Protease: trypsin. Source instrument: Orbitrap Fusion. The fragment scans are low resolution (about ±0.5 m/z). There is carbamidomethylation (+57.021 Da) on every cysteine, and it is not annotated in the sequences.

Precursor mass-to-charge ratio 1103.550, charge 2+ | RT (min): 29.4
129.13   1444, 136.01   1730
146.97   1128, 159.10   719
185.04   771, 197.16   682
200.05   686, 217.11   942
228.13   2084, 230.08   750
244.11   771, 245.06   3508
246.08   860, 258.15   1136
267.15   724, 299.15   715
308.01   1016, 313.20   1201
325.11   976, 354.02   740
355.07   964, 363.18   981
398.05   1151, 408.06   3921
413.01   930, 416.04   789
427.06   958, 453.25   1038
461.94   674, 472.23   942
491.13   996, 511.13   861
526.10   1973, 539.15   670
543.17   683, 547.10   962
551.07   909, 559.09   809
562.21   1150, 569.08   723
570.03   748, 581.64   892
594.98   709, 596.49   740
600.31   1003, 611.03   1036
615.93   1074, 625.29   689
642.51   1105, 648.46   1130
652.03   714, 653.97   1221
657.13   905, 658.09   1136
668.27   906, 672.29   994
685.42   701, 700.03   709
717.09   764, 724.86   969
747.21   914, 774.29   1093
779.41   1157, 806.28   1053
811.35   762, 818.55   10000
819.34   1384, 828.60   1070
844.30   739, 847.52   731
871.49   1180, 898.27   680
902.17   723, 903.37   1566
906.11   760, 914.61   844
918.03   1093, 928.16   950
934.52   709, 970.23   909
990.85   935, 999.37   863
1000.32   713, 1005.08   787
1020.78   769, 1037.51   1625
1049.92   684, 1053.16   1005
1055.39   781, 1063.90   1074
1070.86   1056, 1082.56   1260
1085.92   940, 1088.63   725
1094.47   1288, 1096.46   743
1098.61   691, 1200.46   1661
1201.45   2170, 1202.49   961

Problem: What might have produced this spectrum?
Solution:
#1 TSSSAIQVMTPISPMLASPCK, 99%

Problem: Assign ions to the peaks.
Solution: 146.97 [y1], 258.15 [b3-H2O], 363.18 [b4], 416.04 [b5-H2O], 491.13 [y4], 547.10 [b6], 562.21 [y5], 657.13 [b7-H2O], 658.09 [b7-NH3 or y6-NH3], 774.29 [b8], 806.28 [y7], 903.37 [y8], 1053.16 [y20(2+)], 1094.47 [precursor-H2O(2+)], 1200.46 [y11]

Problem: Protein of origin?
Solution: DNA ligase (DNAlig3, Q9VG84, Drosophila melanogaster), residues 244 to 264.

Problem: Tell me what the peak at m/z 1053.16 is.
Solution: The annotation at m/z 1053.16 is y20(2+), which stands for the last 20 residues (SSSAIQVMTPISPMLASPCK), charge 2+.